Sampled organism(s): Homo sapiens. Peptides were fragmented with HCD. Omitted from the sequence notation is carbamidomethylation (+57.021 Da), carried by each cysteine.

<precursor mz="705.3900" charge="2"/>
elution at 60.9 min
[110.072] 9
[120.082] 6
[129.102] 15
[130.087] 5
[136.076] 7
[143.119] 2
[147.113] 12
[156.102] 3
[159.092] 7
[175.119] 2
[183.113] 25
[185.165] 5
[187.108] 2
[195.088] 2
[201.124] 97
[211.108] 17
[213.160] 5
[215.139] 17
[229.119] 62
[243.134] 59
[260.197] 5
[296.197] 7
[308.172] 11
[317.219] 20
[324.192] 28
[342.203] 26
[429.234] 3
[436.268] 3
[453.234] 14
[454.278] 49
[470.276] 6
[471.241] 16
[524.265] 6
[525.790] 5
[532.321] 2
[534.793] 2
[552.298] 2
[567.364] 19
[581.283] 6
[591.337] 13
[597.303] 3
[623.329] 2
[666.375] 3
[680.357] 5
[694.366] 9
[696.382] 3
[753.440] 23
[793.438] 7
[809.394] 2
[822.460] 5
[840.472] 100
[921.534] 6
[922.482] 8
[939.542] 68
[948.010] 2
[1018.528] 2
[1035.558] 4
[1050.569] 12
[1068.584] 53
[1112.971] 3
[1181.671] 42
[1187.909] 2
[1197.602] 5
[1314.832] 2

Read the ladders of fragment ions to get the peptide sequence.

The neutral mass of the precursor (m/z 705.3900, 2+) is 1408.765 Da.

Beginning at water plus a proton (19.018), read the y ions from the C-terminus:
y1 147.113: +128.095 = K
y2 260.197: +113.084 = L/I
y3 317.219: +57.022 = G
y4 454.278: +137.059 = H
y5 567.364: +113.086 = L/I
y6 753.440: +186.076 = W
y7 840.472: +87.032 = S
y8 939.542: +99.070 = V
y9 1068.584: +129.042 = E
y10 1181.671: +113.087 = L/I
Step from the last y ion to MH+: 228.10 = maybe D + L/I, or E + V, or M + P, or N + N; order not shown

Start at 1.007 (a proton) and follow the b series from the N-terminus:
b2 229.119: +228.112 = maybe D + L/I, or E + V, or M + P; order not shown
b3 342.203: +113.084 = L/I
b4 471.241: +129.038 = E

Result: <gap 228.112>LEVSWLHGLK, incomplete where a mass is shown. Any L could be I.

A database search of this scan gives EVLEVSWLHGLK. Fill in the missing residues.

EV weighs 228.111, for the gap of 228.112.
The whole peptide comes to 1408.771 Da, against 1408.765 measured.

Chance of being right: 0.99
What each peak is:
  840.472 y7
  201.124 a2
  939.542 y8
  229.119 b2
  243.134 int. LE
  1068.584 y9
  454.278 y4
  1181.671 y10
  324.192 b3-H2O
  342.203 b3
  753.440 y6
  317.219 y3
  567.364 y5
  215.139 int. LE-CO
  211.108 b2-H2O
  471.241 b4
  129.102 y1-H2O
  453.234 b4-H2O
  591.337 y10(2+)
  1050.569 y9-H2O
  147.113 y1
  308.172 int. LHG
  110.072 imm(H)
  159.092 imm(W)
  470.276 y8(2+)
  921.534 y8-H2O
  524.265 int. SWLH
  822.460 y7-H2O
  130.087 y1-NH3
  185.165 int. VL-CO
  260.197 y2
  213.160 int. VL
  525.790 y9-H2O(2+)
  436.268 y4-H2O
  429.234 int. LEVS
  696.382 parent-H2O(2+)
  552.298 b5-H2O
  534.793 y9(2+)
  187.108 int. VS
  195.088 int. HG